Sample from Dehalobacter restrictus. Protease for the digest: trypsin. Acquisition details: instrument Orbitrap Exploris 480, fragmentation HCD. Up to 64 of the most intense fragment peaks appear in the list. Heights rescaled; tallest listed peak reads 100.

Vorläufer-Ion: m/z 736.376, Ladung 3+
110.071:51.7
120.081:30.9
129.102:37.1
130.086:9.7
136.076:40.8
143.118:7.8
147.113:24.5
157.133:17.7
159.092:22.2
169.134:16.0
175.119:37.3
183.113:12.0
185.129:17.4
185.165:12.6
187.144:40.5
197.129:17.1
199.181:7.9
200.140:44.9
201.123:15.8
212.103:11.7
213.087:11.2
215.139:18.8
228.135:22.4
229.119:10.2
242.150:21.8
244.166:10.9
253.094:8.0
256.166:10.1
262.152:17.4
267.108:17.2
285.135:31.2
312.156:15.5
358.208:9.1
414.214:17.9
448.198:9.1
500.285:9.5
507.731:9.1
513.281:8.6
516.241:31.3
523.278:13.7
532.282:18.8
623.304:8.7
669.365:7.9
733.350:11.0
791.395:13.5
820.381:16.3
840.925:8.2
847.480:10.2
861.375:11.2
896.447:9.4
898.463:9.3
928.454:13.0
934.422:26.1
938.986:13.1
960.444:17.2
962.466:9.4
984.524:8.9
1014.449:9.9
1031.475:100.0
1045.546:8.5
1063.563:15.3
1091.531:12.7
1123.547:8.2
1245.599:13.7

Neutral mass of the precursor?
Mass (neutral) 2206.106 Da, computed as (m/z − 1.00728) × 3.

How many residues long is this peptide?
19 residues in total.

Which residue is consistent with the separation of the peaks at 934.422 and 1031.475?
Delta = 97.053; match: proline (P) (residue mass 97.053).

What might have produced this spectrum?
EHKPMIVLDIPNSSNLEDR
Match probability: 0.99
Alternatives: n/a

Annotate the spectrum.
y1: 175.119
y6: 733.350
y7: 820.381
y8: 934.422
y9: 1031.475
y9²⁺: 516.241
b2: 267.108
b5: 623.304
b5²⁺: 312.156
b9: 1063.563
y9-NH3: 1014.449
y9-NH3²⁺: 507.731
b9-H2O: 1045.546
b9-H2O²⁺: 523.278
int PMIVLD: 669.365
imm H: 110.071